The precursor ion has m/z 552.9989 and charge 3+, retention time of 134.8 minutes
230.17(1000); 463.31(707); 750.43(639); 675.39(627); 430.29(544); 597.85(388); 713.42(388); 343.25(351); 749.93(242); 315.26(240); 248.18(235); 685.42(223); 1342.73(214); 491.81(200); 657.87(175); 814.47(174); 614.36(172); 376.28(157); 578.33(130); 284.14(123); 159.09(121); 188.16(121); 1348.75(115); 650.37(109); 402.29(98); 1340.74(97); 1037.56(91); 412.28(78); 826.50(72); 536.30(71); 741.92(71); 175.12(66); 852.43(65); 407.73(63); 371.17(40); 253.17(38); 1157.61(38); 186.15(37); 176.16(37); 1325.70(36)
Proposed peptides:
1. [+229.1629]-LSPWIRPDSK[+229.1629], 0.99
PTMs: a TMT 6/10/11-plex tag on the N-terminus and a TMT 6/10/11-plex tag on K10
Precursor mass error: -1.0 ppm
Share of listed intensity explained: 72%
Backbone bonds with an ion: 8 of 9
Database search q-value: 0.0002
Protein: Protein arginine N-methyltransferase 5 (PRMT5, O14744)
Protein positions: 86-95
Organism: Homo sapiens
Order not shown by the fragments: P3-W4
Peak annotations: y1+ +K[+229.1629] = 376.28 | y2+ +S = 463.31 | y3+ +D = 578.33 | y4+ +P = 675.39 | y8++ = 614.36 | y9++ +S = 657.87 | b1+ +[+229.1629]-L = 343.25 | b2+ +S = 430.29 | b4+ +PW = 713.42 | b5+ +I = 826.50 | b6++ +R = 491.81 | b8++ +PD = 597.85 | y5-NH3+ = 814.47 | y5-NH3++ = 407.73 | b2-H2O+ = 412.28 | a1+ = 315.26 | a2+ = 402.29 | a4+ = 685.42 | int PW = 284.14 | int SPW = 371.17 | Imm-W = 159.09 | intact tag = 230.17

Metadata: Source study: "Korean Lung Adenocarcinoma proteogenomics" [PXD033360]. The sample was prepared from Homo sapiens. Sample details: material: lung tissue; clinical group: never-smoker lung adenocarcinoma without EGFR or ALK alteration; extract: tryptic peptides, high-pH reversed-phase fraction, global proteome; fraction: 1. The proteins had been digested by trypsin. The mass spectrometer used was Q Exactive, with HCD as the fragmentation method.